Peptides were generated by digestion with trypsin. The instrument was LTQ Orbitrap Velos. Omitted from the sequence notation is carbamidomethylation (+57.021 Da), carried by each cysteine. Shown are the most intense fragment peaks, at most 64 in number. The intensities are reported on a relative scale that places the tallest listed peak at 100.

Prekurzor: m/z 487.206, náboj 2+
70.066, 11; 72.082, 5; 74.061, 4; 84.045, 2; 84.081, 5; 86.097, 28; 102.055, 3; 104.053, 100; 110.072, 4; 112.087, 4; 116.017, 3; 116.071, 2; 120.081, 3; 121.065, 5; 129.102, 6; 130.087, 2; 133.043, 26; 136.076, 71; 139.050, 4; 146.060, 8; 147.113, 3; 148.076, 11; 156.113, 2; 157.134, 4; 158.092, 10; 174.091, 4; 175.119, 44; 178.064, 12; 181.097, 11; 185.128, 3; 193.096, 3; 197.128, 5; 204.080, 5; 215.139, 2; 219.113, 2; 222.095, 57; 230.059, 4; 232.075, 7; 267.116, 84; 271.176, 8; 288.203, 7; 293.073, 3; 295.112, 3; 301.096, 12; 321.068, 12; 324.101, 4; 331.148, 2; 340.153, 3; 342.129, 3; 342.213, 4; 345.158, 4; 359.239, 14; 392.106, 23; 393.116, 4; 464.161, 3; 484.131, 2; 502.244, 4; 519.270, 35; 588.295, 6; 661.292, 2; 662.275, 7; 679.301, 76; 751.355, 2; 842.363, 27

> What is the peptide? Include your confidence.
- MYCCALR, 99%

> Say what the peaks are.
Imm-L/I = 86.097, Imm-M = 104.053, Imm-R-NH3 = 112.087, Imm-C(cam) = 133.043, Imm-Y = 136.076, internal AL-CO = 157.134, y1-NH3 = 158.092, y1 = 175.119, internal AL = 185.128, internal CA-CO = 204.080, internal CA = 232.075, a2 = 267.116, y2-NH3 = 271.176, y2 = 288.203, internal CC-CO = 293.073, b2 = 295.112, internal CC = 321.068, internal YC = 324.101, y5²⁺ = 340.153, y3-NH3 = 342.213, internal CAL = 345.158, y3 = 359.239, internal CCA = 392.106, internal YCC = 484.131, y4-NH3 = 502.244, y4 = 519.270, y5-NH3 = 662.275, y5 = 679.301, y6 = 842.363

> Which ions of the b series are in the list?
b2.

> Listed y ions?
y1, y2, y3, y4, y5 and y6.

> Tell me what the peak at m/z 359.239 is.
The ion at m/z 359.239 is y3, corresponding to the last 3 residues (ALR), charge 1+.